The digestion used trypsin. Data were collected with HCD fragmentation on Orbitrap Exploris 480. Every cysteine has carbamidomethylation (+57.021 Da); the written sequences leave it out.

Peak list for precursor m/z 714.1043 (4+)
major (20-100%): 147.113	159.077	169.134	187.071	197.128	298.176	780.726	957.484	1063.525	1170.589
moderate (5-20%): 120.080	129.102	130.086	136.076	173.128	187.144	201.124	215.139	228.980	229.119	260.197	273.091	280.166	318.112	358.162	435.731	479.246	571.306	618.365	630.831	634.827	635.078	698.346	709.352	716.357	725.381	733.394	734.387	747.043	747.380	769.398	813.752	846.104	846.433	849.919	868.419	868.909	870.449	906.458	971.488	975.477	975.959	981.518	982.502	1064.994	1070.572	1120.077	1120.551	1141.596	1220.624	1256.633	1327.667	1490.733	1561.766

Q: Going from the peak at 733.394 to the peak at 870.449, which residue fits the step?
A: The gap comes to 137.055. The residue that fits is histidine (H), residue mass 137.059.

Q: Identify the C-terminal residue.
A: K = lysine.

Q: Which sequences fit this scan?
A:
* DAMPVTLGQELHAYADALSHDLNMLK (high, 99%)

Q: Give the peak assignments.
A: 129.10 (y1-H2O) | 130.09 (y1-NH3) | 136.08 (immonium Y) | 147.11 (y1) | 159.08 (a2) | 169.13 (internal-PV-CO) | 173.13 (internal-VT-CO) | 187.07 (b2) | 187.14 (internal-TL-CO) | 197.13 (internal-PV) | 201.12 (internal-VT) | 215.14 (internal-TL) | 229.12 (internal-DL) | 260.20 (y2) | 280.17 (internal-PVT-H2O) | 298.18 (internal-PVT) | 318.11 (b3) | 435.73 (y7++) | 479.25 (y8++) | 571.31 (y10++) | 618.37 (y5) | 634.83 (y23++++) | 635.08 (y23++++ iso1) | 709.35 (y19+++) | 716.36 (y6-NH3) | 733.39 (y6) | 747.04 (y20+++) | 747.38 (y20+++ iso1) | 780.73 (y21+++) | 813.75 (y22+++) | 846.10 (y23+++) | 846.43 (y23+++ iso1) | 849.92 (y15++) | 870.45 (y7) | 906.46 (y16++) | 957.48 (y8) | 1063.53 (y19++) | 1070.57 (y9) | 1120.08 (y20++) | 1141.60 (y10) | 1170.59 (y21++) | 1256.63 (y11) | 1327.67 (y12) | 1490.73 (y13) | 1561.77 (y14)